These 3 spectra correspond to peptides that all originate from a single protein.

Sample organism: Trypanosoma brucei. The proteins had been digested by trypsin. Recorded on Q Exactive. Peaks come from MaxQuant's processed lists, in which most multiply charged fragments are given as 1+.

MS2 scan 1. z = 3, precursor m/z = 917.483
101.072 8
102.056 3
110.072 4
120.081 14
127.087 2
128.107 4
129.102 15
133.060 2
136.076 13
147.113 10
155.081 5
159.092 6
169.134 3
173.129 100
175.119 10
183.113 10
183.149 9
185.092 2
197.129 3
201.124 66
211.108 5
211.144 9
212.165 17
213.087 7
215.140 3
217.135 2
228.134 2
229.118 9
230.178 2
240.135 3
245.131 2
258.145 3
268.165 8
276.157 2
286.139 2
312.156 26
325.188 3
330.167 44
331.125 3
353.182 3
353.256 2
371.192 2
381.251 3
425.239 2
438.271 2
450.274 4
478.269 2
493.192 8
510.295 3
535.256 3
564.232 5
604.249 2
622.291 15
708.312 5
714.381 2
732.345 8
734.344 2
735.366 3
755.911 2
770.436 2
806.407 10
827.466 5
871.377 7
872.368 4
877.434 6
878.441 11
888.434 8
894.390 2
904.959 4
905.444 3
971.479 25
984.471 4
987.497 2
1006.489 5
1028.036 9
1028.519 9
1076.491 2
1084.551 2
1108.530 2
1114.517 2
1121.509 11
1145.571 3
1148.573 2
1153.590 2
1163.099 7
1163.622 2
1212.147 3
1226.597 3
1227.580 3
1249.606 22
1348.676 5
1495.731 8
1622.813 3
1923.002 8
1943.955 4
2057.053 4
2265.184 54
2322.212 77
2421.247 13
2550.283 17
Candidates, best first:
* TVEVGPLLGEFLFVKDEAALSC[Carbamidomethyl]VEK: 0.99
Ions assigned: 147.113 -> y1+, 276.157 -> y2+, 535.256 -> y4+, 622.291 -> y5+, 735.366 -> y6+, 806.407 -> y7+, 877.434 -> y8+, 1006.489 -> y9+, 1121.509 -> y10+, 1249.606 -> y11+, 1348.676 -> y12+, 1495.731 -> y13+, 878.441 -> y15++, 971.479 -> y17++, 1028.036 -> y18++, 1084.551 -> y19++, 2265.184 -> y20+, 2322.212 -> y21+, 2421.247 -> y22+, 2550.283 -> y23+, 201.124 -> b2+, 330.167 -> b3+, 129.102 -> y1-H2O+, 258.145 -> y2-H2O+, 183.113 -> b2-H2O+, 312.156 -> b3-H2O+, 173.129 -> a2+, 127.087 -> int GP-CO, 155.081 -> int GP, 183.149 -> int PL-CO, 211.108 -> int VE-H2O, 211.144 -> int PL, 229.118 -> int VE, 268.165 -> int GPL, 286.139 -> int EVG, 381.251 -> int GPLL, 510.295 -> int PLLGE, 102.056 -> E immonium, 120.081 -> F immonium

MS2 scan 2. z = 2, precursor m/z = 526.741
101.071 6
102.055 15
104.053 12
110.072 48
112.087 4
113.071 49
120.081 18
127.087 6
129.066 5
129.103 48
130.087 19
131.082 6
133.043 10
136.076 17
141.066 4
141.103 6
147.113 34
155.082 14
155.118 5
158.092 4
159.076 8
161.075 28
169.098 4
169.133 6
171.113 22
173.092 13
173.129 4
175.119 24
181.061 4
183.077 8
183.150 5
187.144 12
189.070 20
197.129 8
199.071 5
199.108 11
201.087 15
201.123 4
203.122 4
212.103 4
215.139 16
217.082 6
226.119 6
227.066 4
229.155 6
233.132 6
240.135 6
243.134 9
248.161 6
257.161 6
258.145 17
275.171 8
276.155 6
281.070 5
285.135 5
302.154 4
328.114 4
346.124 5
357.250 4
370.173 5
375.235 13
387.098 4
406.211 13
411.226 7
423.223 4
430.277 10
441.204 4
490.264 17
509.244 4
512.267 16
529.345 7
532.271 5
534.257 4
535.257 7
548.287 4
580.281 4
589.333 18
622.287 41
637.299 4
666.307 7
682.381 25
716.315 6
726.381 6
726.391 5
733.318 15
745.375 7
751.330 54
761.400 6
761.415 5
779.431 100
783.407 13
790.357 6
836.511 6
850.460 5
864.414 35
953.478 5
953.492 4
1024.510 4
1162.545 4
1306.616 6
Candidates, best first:
* GMIESEMQK: 0.99
Ions assigned: 147.113 -> y1+, 275.171 -> y2+, 406.211 -> y3+, 535.257 -> y4+, 622.287 -> y5+, 751.330 -> y6+, 864.414 -> y7+, 189.070 -> b2+, 302.154 -> b3+, 129.103 -> y1-H2O+, 130.087 -> y1-NH3+, 257.161 -> y2-H2O+, 258.145 -> y2-NH3+, 733.318 -> y6-H2O+, 161.075 -> a2+, 328.114 -> int ESE-H2O, 346.124 -> int ESE, 101.071 -> Q immonium, 102.055 -> E immonium, 104.053 -> M immonium

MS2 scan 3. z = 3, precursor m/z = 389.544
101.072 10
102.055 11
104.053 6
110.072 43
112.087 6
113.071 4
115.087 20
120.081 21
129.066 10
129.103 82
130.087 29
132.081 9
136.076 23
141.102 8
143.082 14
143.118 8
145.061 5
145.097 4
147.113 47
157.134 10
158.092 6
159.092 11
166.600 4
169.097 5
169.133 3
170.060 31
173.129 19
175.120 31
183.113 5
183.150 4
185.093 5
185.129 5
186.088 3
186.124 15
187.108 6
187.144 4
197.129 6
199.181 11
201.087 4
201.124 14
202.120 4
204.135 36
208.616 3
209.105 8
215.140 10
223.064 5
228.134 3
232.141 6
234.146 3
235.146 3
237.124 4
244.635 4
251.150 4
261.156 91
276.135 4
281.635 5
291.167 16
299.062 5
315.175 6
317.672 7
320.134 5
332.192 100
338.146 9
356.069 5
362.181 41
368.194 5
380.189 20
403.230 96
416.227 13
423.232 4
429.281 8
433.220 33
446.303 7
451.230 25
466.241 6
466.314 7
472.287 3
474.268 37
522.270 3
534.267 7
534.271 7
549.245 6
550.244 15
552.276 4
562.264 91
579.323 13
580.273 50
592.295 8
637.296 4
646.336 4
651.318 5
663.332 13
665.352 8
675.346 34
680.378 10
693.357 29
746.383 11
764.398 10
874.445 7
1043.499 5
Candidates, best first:
* ELHAELAAAGGK: 0.99
Ions assigned: 147.113 -> y1+, 204.135 -> y2+, 261.156 -> y3+, 332.192 -> y4+, 166.600 -> y4++, 403.230 -> y5+, 202.120 -> y5++, 474.268 -> y6+, 380.189 -> b3+, 451.230 -> b4+, 580.273 -> b5+, 693.357 -> b6+, 764.398 -> b7+, 129.103 -> y1-H2O+, 130.087 -> y1-NH3+, 186.124 -> y2-H2O+, 187.108 -> y2-NH3+, 362.181 -> b3-H2O+, 433.220 -> b4-H2O+, 562.264 -> b5-H2O+, 281.635 -> b5-H2O++, 675.346 -> b6-H2O+, 746.383 -> b7-H2O+, 102.055 -> a1+, 215.140 -> a2+, 423.232 -> a4+, 552.276 -> a5+, 101.072 -> int AG-CO, 115.087 -> int AA-CO, 129.066 -> int AG, 143.082 -> int AA, 157.134 -> int LA-CO, 185.129 -> int LA, 186.088 -> int AGG, 201.087 -> int AE, 209.105 -> int HA, 251.150 -> int LH, 320.134 -> int HAE-H2O, 338.146 -> int HAE, 110.072 -> H immonium

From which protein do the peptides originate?
FACT complex subunit (Tb03.5L5.860, Q580R3).

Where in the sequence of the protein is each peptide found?
TVEVGPLLGEFLFVKDEAALSCVEK (137-161), GMIESEMQK (176-184), ELHAELAAAGGK (455-466).

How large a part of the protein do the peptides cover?
5%, that is 46 of 1012 residues.